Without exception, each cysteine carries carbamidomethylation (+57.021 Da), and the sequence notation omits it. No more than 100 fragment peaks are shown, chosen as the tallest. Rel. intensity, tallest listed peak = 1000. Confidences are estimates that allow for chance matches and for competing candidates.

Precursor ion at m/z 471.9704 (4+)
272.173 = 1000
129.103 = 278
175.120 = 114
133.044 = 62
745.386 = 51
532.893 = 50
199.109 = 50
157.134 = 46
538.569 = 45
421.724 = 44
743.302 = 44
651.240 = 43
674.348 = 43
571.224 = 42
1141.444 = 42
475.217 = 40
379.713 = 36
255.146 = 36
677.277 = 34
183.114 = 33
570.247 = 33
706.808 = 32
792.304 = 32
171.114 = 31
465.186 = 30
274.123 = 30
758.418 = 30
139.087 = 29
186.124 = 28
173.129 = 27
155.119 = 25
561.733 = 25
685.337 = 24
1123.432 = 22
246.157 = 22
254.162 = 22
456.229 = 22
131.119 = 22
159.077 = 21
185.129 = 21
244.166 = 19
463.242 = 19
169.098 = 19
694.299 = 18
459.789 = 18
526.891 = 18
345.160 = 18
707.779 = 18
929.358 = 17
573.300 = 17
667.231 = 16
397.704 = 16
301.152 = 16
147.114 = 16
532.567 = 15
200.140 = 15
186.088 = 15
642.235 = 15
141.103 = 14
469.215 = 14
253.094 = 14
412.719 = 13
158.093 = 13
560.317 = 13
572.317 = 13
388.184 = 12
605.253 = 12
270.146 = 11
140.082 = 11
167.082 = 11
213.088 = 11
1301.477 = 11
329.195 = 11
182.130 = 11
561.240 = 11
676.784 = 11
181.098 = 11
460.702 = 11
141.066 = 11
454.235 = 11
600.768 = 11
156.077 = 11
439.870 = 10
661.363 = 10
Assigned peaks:
175.120: y1
272.173: y2
572.317: y5
600.768: y11(2+)
706.808: y13(2+)
200.140: b2
685.337: b6
469.215: b8(2+)
570.247: b10(2+)
538.569: b15(3+)
158.093: y1-NH3
254.162: y2-H2O
255.146: y2-NH3
182.130: b2-H2O
183.114: b2-NH3
456.229: b4-NH3
460.702: b8-NH3(2+)
561.240: b10-H2O(2+)
561.733: b10-NH3(2+)
605.253: b11-NH3(2+)
676.784: b13-H2O(2+)
677.277: b13-NH3(2+)
157.134: int. AL-CO
185.129: int. AL
186.124: int. GK
213.088: int. PD
253.094: int. DH
274.123: int. LC
301.152: int. GKD
345.160: int. ALC
388.184: int. SGKD
667.231: int. PDHDSD
133.044: immonium C(cam)
Best match: KALCPDHDSDSSGKDPR [high]
Mods: only the fixed ones
Elemental formula: C75H121N25O30S
Matched intensity: 56%
Bonds covered: 8 of 16
Residues the ladder does not order: K1-A2, L3-C4, P5-D6, H7-D8, S9-D10, G13-D15

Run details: Biological source: Homo sapiens. Sample conditions: strain: A375 melanoma cell line; material: cells; extract: streptavidin enrichment of biotinylated proteins. The protein sample was treated with trypsin for digestion. MS instrument: Q Exactive | fragmentation: HCD.